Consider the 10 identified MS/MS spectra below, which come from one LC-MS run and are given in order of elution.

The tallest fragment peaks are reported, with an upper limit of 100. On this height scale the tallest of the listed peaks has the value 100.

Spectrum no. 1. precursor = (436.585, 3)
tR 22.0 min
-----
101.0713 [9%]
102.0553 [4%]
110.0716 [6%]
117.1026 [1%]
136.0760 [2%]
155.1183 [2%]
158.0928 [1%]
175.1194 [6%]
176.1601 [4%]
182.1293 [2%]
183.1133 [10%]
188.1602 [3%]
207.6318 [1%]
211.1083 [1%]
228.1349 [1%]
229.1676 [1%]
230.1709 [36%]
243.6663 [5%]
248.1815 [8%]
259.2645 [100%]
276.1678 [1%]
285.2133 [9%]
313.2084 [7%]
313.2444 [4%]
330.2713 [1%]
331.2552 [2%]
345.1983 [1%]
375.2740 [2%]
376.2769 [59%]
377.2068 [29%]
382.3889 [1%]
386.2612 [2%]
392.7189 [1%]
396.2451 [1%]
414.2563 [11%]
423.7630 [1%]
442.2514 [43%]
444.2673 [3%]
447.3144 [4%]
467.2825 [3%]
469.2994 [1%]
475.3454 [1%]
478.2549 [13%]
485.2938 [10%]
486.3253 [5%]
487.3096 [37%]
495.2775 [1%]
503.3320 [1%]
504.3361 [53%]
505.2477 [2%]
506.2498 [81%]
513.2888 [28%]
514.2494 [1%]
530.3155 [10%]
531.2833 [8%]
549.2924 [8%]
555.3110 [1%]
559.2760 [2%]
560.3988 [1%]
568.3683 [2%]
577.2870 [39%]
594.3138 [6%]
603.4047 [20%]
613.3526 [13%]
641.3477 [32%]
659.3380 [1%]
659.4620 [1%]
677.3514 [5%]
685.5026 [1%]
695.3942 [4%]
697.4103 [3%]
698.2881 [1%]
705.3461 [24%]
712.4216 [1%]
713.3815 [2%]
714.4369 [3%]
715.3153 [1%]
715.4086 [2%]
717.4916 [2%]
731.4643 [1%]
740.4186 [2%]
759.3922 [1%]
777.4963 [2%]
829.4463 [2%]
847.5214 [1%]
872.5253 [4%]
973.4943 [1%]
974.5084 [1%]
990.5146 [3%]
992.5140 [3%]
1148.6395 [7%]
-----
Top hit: (tmt)-M(ox)EAQVQK(tmt) (near certain, 99%)
Order not fixed by the main ion series: none
Ion assignments: 101.0713: Imm-Q; 102.0553: Imm-E; 228.1349: internal QV; 230.1709: whole tag; 376.2769: y_1; 377.2068: b_1; 442.2514: b_2-CH4SO; 478.2549: a_2; 486.3253: y_2-H2O; 487.3096: y_2-NH3; 504.3361: y_2; 506.2498: b_2; 513.2888: b_3-CH4SO; 549.2924: a_3; 559.2760: b_3-H2O; 577.2870: b_3; 603.4047: y_3; 641.3477: b_4-CH4SO; 677.3514: a_4; 705.3461: b_4; 714.4369: y_4-NH3; 731.4643: y_4; 740.4186: b_5-CH4SO

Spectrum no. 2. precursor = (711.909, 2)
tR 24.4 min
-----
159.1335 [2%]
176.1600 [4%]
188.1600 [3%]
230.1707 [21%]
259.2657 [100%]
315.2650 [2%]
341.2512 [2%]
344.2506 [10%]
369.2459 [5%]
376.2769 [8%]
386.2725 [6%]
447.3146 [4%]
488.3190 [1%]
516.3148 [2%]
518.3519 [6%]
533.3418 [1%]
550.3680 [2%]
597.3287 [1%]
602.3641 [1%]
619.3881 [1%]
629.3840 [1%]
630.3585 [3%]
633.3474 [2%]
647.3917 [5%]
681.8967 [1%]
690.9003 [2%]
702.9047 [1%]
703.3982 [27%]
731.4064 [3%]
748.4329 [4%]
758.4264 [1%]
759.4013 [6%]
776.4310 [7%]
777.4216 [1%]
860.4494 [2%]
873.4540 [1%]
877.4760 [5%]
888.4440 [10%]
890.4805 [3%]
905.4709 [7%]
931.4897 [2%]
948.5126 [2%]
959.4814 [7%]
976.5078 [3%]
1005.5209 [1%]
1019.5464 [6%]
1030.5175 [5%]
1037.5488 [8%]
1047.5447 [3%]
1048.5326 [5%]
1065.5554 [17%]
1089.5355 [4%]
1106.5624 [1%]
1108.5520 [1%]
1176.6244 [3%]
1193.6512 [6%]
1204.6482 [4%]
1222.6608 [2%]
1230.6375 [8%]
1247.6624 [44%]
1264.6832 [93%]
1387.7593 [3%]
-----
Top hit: (tmt)-RFNEEAAK(tmt) (near certain, 99%)
Order not fixed by the main ion series: N3-E4
Ion assignments: 230.1707: whole tag; 376.2769: y_1; 386.2725: b_1; 447.3146: y_2; 516.3148: b_2-NH3; 518.3519: y_3; 533.3418: b_2; 619.3881: a_3; 629.3840: y_4-H2O; 630.3585: b_3-NH3; 702.9047: prec-H2O(2+); 703.3982: prec-NH3(2+); 748.4329: a_4; 759.4013: b_4-NH3; 776.4310: b_4; 873.4540: y_6-NH3; 877.4760: a_5; 888.4440: b_5-NH3; 890.4805: y_6; 905.4709: b_5; 948.5126: a_6; 959.4814: b_6-NH3; 976.5078: b_6; 1019.5464: y_7-H2O; 1030.5175: b_7-NH3; 1037.5488: y_7; 1047.5447: b_7

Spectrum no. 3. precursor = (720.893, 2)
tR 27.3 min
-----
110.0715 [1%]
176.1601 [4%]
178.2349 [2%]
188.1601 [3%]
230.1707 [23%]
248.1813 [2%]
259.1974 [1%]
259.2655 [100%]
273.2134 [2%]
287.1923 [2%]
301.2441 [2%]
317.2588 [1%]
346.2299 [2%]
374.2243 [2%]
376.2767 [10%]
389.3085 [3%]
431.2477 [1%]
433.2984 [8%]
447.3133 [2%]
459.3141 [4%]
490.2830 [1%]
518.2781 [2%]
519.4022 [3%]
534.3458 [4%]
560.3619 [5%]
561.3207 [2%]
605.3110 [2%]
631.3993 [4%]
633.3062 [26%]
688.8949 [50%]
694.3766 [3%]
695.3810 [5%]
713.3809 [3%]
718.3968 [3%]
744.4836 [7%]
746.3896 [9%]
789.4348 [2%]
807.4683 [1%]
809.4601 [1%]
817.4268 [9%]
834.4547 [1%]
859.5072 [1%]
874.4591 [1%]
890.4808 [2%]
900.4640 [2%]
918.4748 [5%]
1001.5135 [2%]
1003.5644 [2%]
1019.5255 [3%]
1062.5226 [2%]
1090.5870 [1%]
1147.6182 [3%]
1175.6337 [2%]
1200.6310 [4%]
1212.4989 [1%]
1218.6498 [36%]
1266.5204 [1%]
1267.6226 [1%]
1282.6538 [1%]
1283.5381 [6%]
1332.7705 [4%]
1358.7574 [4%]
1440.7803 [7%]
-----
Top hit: (tmt)-GSGSDLATM(ox)K(tmt) (near certain, 99%)
Order not fixed by the main ion series: none
Ion assignments: 230.1707: whole tag; 259.1974: a_1; 287.1923: b_1; 346.2299: a_2; 374.2243: b_2; 376.2767: y_1; 431.2477: b_3; 459.3141: y_2-CH4SO; 490.2830: a_4; 518.2781: b_4; 560.3619: y_3-CH4SO; 605.3110: a_5; 631.3993: y_4-CH4SO; 633.3062: b_5; 688.8949: prec-CH4SO(2+); 718.3968: a_6; 744.4836: y_5-CH4SO; 746.3896: b_6; 789.4348: a_7; 817.4268: b_7; 859.5072: y_6-CH4SO; 890.4808: a_8; 900.4640: b_8-H2O; 918.4748: b_8; 1001.5135: b_9-CH4SO; 1003.5644: y_8-CH4SO; 1440.7803: prec

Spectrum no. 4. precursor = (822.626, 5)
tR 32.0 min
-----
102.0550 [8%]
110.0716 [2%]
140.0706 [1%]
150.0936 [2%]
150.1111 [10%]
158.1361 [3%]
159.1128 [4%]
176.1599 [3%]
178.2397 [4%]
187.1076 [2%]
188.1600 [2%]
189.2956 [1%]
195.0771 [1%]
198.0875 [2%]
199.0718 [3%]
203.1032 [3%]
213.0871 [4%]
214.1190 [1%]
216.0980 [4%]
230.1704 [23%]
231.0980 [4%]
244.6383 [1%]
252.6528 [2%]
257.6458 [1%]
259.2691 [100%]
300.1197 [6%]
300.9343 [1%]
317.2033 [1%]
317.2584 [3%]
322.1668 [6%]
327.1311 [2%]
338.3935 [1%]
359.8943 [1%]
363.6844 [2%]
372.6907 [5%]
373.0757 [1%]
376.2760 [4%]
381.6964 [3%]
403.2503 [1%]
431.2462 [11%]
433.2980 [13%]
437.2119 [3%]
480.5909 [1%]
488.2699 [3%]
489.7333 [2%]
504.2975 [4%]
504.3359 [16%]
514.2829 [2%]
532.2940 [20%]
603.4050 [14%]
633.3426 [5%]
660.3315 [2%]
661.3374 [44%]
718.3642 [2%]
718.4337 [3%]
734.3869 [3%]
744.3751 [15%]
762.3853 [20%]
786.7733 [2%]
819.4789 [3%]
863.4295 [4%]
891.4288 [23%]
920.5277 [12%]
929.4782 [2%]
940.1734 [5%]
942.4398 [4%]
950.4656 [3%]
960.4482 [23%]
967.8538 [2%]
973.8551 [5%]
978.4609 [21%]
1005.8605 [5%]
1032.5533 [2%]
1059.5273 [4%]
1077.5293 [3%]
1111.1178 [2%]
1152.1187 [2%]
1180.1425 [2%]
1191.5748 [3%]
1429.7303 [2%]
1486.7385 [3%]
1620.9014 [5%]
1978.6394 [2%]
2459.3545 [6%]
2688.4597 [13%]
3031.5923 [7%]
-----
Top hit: (tmt)-SNTETESVNTETQTHNK(tmt)ENK(tmt)NDTTDVAGK(tmt) (near certain, 99%)
Order not fixed by the main ion series: T10-E11, T12-Q13, N16-E18, N19-D22
Ion assignments: 102.0550: Imm-E; 110.0716: Imm-H; 159.1128: internal SV-CO; 187.1076: internal SV; 198.0875: internal NT-H2O; 203.1032: internal TT; 213.0871: internal TE-H2O; 214.1190: internal VN; 216.0980: internal NT; 230.1704: whole tag; 231.0980: internal TE; 317.2033: b_1; 376.2760: y_1; 403.2503: a_2; 431.2462: b_2; 433.2980: y_2; 504.2975: a_3; 504.3359: y_3; 514.2829: b_3-H2O; 532.2940: b_3; 603.4050: y_4; 633.3426: a_4; 661.3374: b_4; 718.4337: y_5; 734.3869: a_5; 744.3751: b_5-H2O; 762.3853: b_5; 786.7733: y_15(3+); 819.4789: y_6; 863.4295: a_6; 891.4288: b_6; 920.5277: y_7; 950.4656: a_7; 960.4482: b_7-H2O; 978.4609: b_7; 1059.5273: b_8-H2O; 1077.5293: b_8; 1111.1178: y_14(2+); 1191.5748: b_9; 1620.9014: y_11; 2459.3545: y_16; 2688.4597: y_18

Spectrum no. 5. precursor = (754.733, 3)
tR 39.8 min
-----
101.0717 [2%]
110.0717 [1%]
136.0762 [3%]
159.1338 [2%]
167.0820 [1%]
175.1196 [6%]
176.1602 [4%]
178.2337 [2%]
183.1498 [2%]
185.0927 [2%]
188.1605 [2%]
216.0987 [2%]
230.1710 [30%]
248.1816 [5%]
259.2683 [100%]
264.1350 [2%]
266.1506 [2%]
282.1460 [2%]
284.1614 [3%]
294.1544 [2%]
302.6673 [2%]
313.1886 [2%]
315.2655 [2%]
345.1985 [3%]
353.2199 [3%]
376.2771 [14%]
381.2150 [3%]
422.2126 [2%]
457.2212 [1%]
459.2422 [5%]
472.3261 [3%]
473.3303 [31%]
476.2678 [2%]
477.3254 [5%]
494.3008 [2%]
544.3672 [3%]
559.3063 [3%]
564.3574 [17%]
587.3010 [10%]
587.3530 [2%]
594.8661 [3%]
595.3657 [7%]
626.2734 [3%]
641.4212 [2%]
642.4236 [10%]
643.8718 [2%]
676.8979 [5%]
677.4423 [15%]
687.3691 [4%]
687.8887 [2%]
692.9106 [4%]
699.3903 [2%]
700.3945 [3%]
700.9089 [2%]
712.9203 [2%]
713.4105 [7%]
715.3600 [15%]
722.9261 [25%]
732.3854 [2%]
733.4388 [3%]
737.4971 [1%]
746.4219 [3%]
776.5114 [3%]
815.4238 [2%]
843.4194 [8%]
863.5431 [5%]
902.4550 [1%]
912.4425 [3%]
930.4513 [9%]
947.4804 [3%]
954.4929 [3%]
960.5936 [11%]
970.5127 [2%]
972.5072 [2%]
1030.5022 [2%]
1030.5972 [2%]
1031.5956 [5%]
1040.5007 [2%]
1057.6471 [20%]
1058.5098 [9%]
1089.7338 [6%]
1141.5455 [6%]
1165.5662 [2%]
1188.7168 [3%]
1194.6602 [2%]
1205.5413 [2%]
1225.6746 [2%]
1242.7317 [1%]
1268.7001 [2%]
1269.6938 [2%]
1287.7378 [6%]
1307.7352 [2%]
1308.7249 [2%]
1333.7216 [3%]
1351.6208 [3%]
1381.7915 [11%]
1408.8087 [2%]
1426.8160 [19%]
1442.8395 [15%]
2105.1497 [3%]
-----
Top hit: (tmt)-DNQQQSQM(ox)PPSVISTK(tmt) (near certain, 99%)
Order not fixed by the main ion series: none
Ion assignments: 101.0717: Imm-Q; 230.1710: whole tag; 264.1350: internal PPS-H2O; 266.1506: internal PSV-H2O; 282.1460: internal PPS; 284.1614: internal PSV; 345.1985: b_1; 376.2771: y_1; 381.2150: internal PPSV; 459.2422: b_2; 477.3254: y_2; 494.3008: internal PPSVI; 559.3063: a_3; 564.3574: y_3; 587.3010: b_3; 677.4423: y_4; 687.3691: a_4; 715.3600: b_4; 776.5114: y_5; 815.4238: a_5; 843.4194: b_5; 863.5431: y_6; 902.4550: a_6; 912.4425: b_6-H2O; 930.4513: b_6; 960.5936: y_7; 1040.5007: b_7-H2O; 1057.6471: y_8; 1058.5098: b_7; 1141.5455: b_8-CH4SO; 1205.5413: b_8

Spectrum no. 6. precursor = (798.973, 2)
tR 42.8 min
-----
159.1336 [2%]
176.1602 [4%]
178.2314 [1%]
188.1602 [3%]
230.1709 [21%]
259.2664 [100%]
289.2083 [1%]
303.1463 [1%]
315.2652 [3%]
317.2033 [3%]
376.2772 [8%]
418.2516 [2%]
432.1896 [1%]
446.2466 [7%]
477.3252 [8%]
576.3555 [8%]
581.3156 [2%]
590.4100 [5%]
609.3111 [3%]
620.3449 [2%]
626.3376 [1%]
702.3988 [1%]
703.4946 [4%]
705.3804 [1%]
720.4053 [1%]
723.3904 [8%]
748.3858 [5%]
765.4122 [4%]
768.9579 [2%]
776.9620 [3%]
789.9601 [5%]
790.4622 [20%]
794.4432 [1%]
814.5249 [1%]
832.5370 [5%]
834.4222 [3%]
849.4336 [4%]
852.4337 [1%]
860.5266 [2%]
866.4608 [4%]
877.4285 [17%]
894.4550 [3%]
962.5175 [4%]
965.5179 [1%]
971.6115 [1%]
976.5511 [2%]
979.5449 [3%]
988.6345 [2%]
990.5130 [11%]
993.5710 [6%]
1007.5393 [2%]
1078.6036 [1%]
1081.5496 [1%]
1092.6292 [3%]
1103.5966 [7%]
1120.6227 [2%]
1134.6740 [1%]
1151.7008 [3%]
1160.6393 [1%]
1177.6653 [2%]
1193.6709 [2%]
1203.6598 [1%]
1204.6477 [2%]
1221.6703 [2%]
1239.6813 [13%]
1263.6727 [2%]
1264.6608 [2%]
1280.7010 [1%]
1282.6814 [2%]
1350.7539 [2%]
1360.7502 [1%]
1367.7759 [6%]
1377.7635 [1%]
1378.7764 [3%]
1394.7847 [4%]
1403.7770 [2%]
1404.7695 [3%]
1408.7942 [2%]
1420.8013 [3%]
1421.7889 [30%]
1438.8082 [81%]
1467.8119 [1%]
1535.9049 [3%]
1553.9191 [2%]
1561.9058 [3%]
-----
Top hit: (tmt)-SEYREIITK(tmt) (near certain, 99%)
Order not fixed by the main ion series: none
Ion assignments: 230.1709: whole tag; 289.2083: a_1; 317.2033: b_1; 376.2772: y_1; 418.2516: a_2; 446.2466: b_2; 477.3252: y_2; 576.3555: y_7(2+); 581.3156: a_3; 590.4100: y_3; 609.3111: b_3; 703.4946: y_4; 748.3858: b_4-NH3; 765.4122: b_4; 790.4622: prec-NH3(2+); 814.5249: y_5-H2O; 832.5370: y_5; 866.4608: a_5; 877.4285: b_5-NH3; 894.4550: b_5; 971.6115: y_6-NH3; 979.5449: a_6; 988.6345: y_6; 990.5130: b_6-NH3; 1007.5393: b_6; 1092.6292: a_7; 1103.5966: b_7-NH3; 1120.6227: b_7; 1134.6740: y_7-NH3; 1151.7008: y_7; 1193.6709: a_8; 1203.6598: b_8-H2O; 1204.6477: b_8-NH3; 1221.6703: b_8

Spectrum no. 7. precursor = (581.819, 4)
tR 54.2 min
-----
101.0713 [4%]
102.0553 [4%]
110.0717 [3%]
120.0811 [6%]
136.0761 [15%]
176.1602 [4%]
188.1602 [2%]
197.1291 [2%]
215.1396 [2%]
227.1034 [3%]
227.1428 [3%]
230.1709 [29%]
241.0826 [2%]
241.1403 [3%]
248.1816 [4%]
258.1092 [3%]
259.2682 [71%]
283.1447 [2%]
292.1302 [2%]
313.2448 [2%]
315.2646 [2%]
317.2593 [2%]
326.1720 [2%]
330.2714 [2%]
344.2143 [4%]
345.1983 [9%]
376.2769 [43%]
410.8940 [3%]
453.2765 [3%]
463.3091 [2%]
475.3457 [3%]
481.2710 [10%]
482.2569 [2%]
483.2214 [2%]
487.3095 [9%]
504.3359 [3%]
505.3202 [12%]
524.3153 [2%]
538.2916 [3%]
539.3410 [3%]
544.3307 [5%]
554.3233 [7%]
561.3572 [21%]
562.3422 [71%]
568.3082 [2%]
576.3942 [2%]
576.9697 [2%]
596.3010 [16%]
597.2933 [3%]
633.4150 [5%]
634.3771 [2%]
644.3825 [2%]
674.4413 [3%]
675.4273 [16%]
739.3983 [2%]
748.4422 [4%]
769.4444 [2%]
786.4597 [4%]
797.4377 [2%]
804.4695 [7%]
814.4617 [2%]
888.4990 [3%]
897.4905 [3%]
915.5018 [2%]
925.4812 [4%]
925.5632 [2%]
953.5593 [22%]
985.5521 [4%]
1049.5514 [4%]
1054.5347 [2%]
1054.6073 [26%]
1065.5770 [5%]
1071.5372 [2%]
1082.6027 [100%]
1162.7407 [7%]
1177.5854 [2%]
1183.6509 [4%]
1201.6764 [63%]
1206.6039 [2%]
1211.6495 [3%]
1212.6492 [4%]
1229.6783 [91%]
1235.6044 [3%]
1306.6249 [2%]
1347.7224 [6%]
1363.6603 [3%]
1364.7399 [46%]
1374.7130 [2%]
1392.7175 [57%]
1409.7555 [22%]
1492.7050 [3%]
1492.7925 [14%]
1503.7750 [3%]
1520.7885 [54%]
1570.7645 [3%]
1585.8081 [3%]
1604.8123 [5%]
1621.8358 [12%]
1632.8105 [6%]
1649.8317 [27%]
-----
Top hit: (tmt)-NHDK(tmt)EFYQEIGEK(tmt) (near certain, 99%)
Order not fixed by the main ion series: Y7-Q8
Ion assignments: 101.0713: Imm-Q; 102.0553: Imm-E; 110.0717: Imm-H; 120.0811: Imm-F; 136.0761: Imm-Y; 230.1709: whole tag; 241.1403: b_2(2+); 258.1092: internal QE; 292.1302: internal YQ; 344.2143: b_1; 376.2769: y_1; 453.2765: a_2; 481.2710: b_2; 487.3095: y_2-H2O; 505.3202: y_2; 544.3307: y_3-H2O; 562.3422: y_3; 568.3082: a_3; 596.3010: b_3; 634.3771: internal K(tmt)EF; 675.4273: y_4; 739.3983: internal HDK(tmt)E; 786.4597: y_5-H2O; 797.4377: internal K(tmt)EFY; 804.4695: y_5; 915.5018: y_6-NH3; 925.5632: a_4; 953.5593: b_4; 1054.6073: a_5; 1065.5770: b_5-NH3; 1082.6027: b_5; 1201.6764: a_6; 1212.6492: b_6-NH3; 1229.6783: b_6; 1374.7130: b_7-H2O; 1492.7925: a_8; 1503.7750: b_8-NH3; 1520.7885: b_8; 1621.8358: a_9; 1632.8105: b_9-NH3; 1649.8317: b_9

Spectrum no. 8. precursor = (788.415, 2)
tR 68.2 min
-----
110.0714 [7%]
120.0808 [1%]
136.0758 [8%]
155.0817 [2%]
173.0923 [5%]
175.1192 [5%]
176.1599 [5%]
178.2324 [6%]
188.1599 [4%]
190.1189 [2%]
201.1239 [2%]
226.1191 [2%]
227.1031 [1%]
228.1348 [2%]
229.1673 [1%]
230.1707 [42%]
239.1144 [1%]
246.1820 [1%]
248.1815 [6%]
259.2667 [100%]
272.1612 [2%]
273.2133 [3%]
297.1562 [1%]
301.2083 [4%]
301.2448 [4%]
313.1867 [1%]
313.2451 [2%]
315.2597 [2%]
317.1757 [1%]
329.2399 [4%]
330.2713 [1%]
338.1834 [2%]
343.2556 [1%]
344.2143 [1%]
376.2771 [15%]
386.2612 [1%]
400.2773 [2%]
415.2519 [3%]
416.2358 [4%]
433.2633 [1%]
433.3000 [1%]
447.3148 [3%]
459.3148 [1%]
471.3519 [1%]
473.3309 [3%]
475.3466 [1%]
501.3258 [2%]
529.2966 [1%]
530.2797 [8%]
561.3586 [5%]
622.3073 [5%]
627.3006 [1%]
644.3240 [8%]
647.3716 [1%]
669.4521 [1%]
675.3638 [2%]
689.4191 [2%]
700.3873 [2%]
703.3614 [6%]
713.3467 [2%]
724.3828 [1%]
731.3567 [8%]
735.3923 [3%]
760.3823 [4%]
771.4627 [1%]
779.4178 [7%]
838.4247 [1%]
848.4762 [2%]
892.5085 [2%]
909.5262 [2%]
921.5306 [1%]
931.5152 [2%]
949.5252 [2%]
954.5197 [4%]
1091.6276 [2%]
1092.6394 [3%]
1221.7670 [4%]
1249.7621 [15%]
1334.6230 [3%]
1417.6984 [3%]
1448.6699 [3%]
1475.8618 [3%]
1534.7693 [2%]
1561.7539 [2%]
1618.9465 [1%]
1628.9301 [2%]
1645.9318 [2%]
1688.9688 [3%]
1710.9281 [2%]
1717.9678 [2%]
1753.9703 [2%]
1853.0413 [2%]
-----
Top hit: (tmt)-NYDLITHWER (very likely, 90%)
Order not fixed by the main ion series: Y2-D3, H7-E9
Ion assignments: 110.0714: Imm-H; 136.0758: Imm-Y; 175.1192: y_1; 230.1707: whole tag; 344.2143: b_1; 622.3073: b_3; 627.3006: y_4; 735.3923: b_4; 848.4762: b_5; 921.5306: a_6; 931.5152: b_6-H2O; 949.5252: b_6; 954.5197: y_7

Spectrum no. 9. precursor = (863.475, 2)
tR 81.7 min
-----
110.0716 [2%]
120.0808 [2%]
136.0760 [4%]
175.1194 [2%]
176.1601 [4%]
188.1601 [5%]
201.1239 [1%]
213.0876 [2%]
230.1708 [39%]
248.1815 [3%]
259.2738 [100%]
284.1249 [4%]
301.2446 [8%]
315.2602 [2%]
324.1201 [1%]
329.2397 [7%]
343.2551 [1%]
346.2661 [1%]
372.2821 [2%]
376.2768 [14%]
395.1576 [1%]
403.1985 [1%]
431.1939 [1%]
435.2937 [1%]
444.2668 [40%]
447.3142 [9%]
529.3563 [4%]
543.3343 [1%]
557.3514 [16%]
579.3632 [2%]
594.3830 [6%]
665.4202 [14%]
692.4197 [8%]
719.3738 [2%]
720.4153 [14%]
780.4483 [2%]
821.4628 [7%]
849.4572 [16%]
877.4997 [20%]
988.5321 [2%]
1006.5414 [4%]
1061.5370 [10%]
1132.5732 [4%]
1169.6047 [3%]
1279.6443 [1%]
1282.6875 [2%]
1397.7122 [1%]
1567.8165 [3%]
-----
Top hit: (tmt)-VDLYEPDAFAK(tmt) (near certain, 99%)
Order not fixed by the main ion series: none
Ion assignments: 120.0808: Imm-F; 136.0760: Imm-Y; 213.0876: internal PD; 230.1708: whole tag; 284.1249: internal PDA; 301.2446: a_1; 329.2397: b_1; 376.2768: y_1; 431.1939: internal PDAF; 444.2668: b_2; 447.3142: y_2; 529.3563: a_3; 557.3514: b_3; 594.3830: y_3; 665.4202: y_4; 692.4197: a_4; 720.4153: b_4; 780.4483: y_5; 821.4628: a_5; 849.4572: b_5; 877.4997: y_6; 988.5321: y_7-H2O; 1006.5414: y_7; 1061.5370: b_7; 1132.5732: b_8; 1169.6047: y_8; 1279.6443: b_9; 1282.6875: y_9; 1397.7122: y_10

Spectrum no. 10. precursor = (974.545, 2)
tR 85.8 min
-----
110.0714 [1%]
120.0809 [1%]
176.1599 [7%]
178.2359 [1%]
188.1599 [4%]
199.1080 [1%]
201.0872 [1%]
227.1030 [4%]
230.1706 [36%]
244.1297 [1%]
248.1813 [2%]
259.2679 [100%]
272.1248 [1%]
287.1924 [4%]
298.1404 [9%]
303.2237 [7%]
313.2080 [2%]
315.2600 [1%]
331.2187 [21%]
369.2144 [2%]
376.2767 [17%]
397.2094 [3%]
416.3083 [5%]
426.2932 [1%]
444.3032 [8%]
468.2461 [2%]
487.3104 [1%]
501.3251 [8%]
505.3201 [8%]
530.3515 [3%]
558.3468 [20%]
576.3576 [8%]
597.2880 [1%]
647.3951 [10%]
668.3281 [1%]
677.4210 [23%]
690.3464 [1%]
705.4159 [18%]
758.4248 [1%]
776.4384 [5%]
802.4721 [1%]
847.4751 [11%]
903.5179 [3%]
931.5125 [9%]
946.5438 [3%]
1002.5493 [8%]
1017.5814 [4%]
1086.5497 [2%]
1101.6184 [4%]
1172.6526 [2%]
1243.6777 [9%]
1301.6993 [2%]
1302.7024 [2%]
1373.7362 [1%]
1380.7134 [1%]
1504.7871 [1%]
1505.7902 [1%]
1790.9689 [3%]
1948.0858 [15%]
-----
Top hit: (tmt)-TIGGFPEAVAEAAEK(tmt) (near certain, 99%)
Order not fixed by the main ion series: none
Ion assignments: 120.0809: Imm-F; 199.1080: internal PE-CO; 201.0872: internal EA; 227.1030: internal PE; 230.1706: whole tag; 272.1248: internal AEA; 298.1404: internal PEA; 303.2237: a_1; 331.2187: b_1; 376.2767: y_1; 397.2094: internal PEAV; 416.3083: a_2; 426.2932: b_2-H2O; 444.3032: b_2; 468.2461: internal PEAVA; 487.3104: y_2-H2O; 501.3251: b_3; 505.3201: y_2; 530.3515: a_4; 558.3468: b_4; 576.3576: y_3; 597.2880: internal PEAVAE; 647.3951: y_4; 677.4210: a_5; 705.4159: b_5; 758.4248: y_5-H2O; 776.4384: y_5; 802.4721: b_6; 847.4751: y_6; 903.5179: a_7; 931.5125: b_7; 946.5438: y_7; 1002.5493: b_8; 1017.5814: y_8; 1101.6184: b_9; 1172.6526: b_10; 1243.6777: y_10; 1301.6993: b_11; 1302.7024: b_11 iso1; 1504.7871: y_13; 1505.7902: y_13 iso1; 1948.0858: prec

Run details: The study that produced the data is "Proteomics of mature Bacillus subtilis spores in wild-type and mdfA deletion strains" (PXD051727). The material is from Bacillus subtilis PY79. Protein cleavage by trypsin. Acquisition instrument: Orbitrap Fusion.